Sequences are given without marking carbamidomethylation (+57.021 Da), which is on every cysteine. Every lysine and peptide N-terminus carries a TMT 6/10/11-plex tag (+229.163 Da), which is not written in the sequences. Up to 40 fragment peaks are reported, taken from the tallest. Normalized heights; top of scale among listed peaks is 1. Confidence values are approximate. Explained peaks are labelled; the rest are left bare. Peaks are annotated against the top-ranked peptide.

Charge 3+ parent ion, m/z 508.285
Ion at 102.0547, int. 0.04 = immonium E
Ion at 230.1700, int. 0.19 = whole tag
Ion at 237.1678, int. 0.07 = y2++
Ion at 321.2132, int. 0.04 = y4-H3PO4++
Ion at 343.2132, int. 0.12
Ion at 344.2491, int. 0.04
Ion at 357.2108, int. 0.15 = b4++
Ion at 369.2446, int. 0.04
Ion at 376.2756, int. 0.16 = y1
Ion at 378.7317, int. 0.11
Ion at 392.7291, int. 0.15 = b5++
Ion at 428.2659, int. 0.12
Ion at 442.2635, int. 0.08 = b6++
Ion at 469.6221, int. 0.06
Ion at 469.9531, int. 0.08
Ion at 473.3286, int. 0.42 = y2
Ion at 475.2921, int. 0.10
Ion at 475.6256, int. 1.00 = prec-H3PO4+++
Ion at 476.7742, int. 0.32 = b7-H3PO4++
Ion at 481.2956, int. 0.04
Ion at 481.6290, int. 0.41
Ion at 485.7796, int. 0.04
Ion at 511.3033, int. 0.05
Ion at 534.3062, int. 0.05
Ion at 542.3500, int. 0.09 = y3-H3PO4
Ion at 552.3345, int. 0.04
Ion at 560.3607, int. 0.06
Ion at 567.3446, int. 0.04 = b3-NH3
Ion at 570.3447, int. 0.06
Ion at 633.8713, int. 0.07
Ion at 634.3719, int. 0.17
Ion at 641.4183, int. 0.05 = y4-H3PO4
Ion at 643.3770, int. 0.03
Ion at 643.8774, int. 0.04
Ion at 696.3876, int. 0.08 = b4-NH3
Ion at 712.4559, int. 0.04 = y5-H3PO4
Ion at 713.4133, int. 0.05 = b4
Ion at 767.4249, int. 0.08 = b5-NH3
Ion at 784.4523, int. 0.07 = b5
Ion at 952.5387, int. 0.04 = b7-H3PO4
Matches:
  RPTEAVS[Phospho]PK (confidence 0.99)
Molecular formula: C58[13C]8H114N15[15N]2O21P
Calculated mass: 1521.8322 Da
Intensity explained: 65%
Bond coverage: 5 of 8
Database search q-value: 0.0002
From protein: Serine and arginine rich splicing factor 11 (Srsf11, A0ABK0LAC0)
Position in protein: 472-480
Protein's organism: Rattus norvegicus
Neutral mass: 1521.833 Da
Order not shown by the fragments: R1-E4

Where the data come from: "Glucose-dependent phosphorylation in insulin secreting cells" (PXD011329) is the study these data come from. Source species: Rattus norvegicus. The sample: strain: INS-1E; material: cell lysate; medium: Krebs-Ringer bicarbonate HEPES buffer; extract: TiO2 phosphopeptide-enriched; multiplexed conditions: high glucose 16.7 mM and low glucose 2.5 mM at 5, 30 and 60 min. The proteins had been digested by trypsin. Acquisition was done on LTQ Orbitrap Elite.